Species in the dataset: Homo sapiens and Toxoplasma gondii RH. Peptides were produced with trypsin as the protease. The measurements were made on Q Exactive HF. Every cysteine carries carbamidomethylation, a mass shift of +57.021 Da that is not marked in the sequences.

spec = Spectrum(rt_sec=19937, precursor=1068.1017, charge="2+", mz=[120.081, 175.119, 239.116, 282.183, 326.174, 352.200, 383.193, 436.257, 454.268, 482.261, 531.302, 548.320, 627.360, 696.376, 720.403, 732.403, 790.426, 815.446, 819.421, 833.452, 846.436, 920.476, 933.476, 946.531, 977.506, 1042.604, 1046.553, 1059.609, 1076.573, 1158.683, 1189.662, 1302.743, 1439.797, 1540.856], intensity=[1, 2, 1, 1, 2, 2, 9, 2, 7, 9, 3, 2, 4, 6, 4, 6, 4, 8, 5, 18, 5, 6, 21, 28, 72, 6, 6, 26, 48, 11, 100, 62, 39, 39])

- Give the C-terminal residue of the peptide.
  The residue is arginine (R).

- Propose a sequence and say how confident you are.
  [Gln->pyro-Glu]-QTLGVLTHLLVGTSPSPLYR
Confidence: confident

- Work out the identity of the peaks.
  {"175.12": "y1", "239.12": "internal TH", "326.17": "b3", "352.20": "internal LTH", "383.19": "b4", "454.27": "a5", "482.26": "b5", "548.32": "y4", "720.40": "y13²⁺", "732.40": "y6", "815.45": "b8-H2O", "833.45": "b8", "920.48": "y8", "946.53": "b9", "977.51": "y9", "1042.60": "b10-NH3", "1059.61": "b10", "1076.57": "y10", "1158.68": "b11", "1189.66": "y11", "1302.74": "y12", "1439.80": "y13", "1540.86": "y14"}

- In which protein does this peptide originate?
  Peptidase M16 inactive domain-containing protein (TGVEG_227948, V4ZKE2, Toxoplasma gondii), residues 535 to 554; the same sequence is also encoded elsewhere (other genes: 1).

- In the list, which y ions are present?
  y1, y4, y6, y8, y9, y10, y11, y12, y13 and y14.

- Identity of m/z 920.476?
  Assignment for m/z 920.476: y8, i.e. the last 8 residues (TSPSPLYR), charge 1+.

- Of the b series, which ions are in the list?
  b3, b4, b5, b8, b9, b10 and b11.